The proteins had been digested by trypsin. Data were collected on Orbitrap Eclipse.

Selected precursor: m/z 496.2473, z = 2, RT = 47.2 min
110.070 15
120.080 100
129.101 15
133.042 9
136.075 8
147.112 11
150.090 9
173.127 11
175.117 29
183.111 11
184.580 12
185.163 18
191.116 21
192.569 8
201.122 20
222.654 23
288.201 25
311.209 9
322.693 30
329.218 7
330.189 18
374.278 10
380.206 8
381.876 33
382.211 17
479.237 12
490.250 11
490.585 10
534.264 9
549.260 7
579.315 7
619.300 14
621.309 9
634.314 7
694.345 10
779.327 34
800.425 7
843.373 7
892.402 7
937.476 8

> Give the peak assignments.
133.04 = imm C(cam); 175.12 = y1; 185.16 = a2; 288.20 = y2; 619.30 = y5; 779.33 = y6

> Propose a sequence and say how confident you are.
1. VLC(cam)TDDLR: 0.99

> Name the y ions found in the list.
y1, y2, y5 and y6.

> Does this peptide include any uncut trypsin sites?
Missed cleavages: none.